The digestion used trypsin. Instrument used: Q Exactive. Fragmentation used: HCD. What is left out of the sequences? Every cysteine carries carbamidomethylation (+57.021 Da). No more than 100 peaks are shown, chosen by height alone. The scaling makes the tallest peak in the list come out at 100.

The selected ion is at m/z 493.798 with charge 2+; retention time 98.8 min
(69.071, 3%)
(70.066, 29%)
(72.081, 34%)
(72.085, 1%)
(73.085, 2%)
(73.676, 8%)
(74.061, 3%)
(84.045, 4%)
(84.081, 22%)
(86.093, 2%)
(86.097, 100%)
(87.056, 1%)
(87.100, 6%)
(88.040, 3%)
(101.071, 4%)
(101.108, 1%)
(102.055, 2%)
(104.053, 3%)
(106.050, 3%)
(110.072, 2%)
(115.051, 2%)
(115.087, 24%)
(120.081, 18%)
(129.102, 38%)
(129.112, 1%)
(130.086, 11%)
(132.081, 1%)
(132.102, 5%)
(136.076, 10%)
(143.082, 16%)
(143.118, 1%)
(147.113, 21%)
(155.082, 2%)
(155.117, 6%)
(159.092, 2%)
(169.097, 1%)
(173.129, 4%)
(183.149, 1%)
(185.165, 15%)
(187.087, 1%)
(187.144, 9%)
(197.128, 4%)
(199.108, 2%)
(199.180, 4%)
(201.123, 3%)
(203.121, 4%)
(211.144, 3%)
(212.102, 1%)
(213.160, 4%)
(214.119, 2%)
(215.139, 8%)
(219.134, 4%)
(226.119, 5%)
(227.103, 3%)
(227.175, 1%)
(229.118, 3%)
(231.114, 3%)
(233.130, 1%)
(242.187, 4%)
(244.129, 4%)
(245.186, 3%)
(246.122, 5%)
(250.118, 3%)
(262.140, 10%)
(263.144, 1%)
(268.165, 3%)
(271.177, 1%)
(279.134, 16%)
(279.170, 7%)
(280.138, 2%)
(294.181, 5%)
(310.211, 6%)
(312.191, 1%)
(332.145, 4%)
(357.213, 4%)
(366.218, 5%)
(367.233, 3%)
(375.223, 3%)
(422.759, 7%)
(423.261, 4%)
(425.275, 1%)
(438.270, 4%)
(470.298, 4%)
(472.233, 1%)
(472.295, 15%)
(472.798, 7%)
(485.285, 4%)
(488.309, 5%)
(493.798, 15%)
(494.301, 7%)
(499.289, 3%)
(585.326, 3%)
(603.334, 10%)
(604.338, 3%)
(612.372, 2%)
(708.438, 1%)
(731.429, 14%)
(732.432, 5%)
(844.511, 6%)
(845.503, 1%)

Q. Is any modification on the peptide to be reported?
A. Yes, report carbamylation on the N-terminus.

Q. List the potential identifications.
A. [+43.0058]-VIKDILDK (90%)

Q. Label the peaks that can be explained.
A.
- y1 +K, 147.11
- y2 +D, 262.14
- y3 +L, 375.22
- y4 +I, 488.31
- y5 +D, 603.33
- y6 +K, 731.43
- y6(2+), 366.22
- y7 +I, 844.51
- y7(2+), 422.76
- b1 +[+43.0058]-V, 143.08
- b4 +IKD, 499.29
- b5 +I, 612.37
- y1-18, 129.10
- y1-17, 130.09
- y2-18, 244.13
- y3-18, 357.21
- y4-18, 470.30
- y5-18, 585.33
- b3-17, 367.23
- a1, 115.09
- precursor-17(2+), 485.29
- precursor(2+), 493.80
- int(IL-28), 199.18
- int(DI-28), 201.12
- int(IL), 227.18
- int(DI), 229.12
- int(IK), 242.19
- imm(V), 72.08
- imm(K-17), 84.08
- imm(L/I), 86.10
- imm(D), 88.04
- imm(K), 101.11
- imm(V) 13C, 73.09
- imm(L/I) 13C, 87.10
- y2 13C, 263.14
- y7(2+) 13C, 423.26
- precursor(2+) 13C, 494.30
- y5 13C, 604.34
- y6 13C, 732.43